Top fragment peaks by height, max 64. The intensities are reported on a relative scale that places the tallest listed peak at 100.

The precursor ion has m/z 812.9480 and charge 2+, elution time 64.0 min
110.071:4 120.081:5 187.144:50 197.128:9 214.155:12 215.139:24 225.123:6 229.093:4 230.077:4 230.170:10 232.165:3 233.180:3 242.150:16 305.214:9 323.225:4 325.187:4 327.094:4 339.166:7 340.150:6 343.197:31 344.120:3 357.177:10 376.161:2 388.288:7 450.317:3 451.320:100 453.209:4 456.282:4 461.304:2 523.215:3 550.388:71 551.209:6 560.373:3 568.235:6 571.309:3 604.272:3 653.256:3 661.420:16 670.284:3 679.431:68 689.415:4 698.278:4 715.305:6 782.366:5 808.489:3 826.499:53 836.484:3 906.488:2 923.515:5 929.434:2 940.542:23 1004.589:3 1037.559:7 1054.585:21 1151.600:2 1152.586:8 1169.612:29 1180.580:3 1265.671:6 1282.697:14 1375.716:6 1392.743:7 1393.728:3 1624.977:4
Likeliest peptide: TLQLDNNFEVK(tmtpro)
Certainty: 99%
Also possible: -
Elemental formula: C66[13C]7H118N16[15N]2O23; Calculated mass: 1623.8793 Da; Precursor mass error: +1.3 ppm; Explained intensity: 84%; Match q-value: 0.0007; Protein: Pre-mRNA-processing factor 19 (Prpf19, Q9JMJ4); Residues: 429-439; Taxon: Rattus norvegicus; Order taken from the database: T1-L2
Peak annotations:
| m/z | ion |
|---|---|
| 451.320 | y1 |
| 550.388 | y2 |
| 679.431 | y3 |
| 826.499 | y4 |
| 187.144 | a2 |
| 343.197 | b3 |
| 1169.612 | y7 |
| 215.139 | b2 |
| 940.542 | y5 |
| 1054.585 | y6 |
| 242.150 | int LQ |
| 661.420 | y3-H2O |
| 1282.697 | y8 |
| 214.155 | int LQ-CO |
| 357.177 | int QLD |
| 197.128 | b2-H2O |
| 305.214 | intact tag |
| 1152.586 | y7-NH3 |
| 1392.743 | y9-H2O |
| 1037.559 | y6-NH3 |
| 1265.671 | y8-NH3 |
| 782.366 | b7-NH3 |
| 923.515 | y5-NH3 |
| 120.081 | F immonium |
| 230.077 | int DN |
| 325.187 | b3-H2O |
| 456.282 | b4 |
| 229.093 | int NN |
| 571.309 | b5 |
| 808.489 | y4-H2O |
| 344.120 | int DNN |
| 1393.728 | y9-NH3 |
| 376.161 | int NNF |
| 929.434 | b8-NH3 |
| 1151.600 | y7-H2O |

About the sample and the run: Organism: Rattus norvegicus. Sample details: material: hippocampus; time: young adult (8 weeks old at start); tmt mix: ethanol gavage and water gavage rats; fraction: 17. The digest was prepared with trypsin. Which instrument? Q Exactive HF.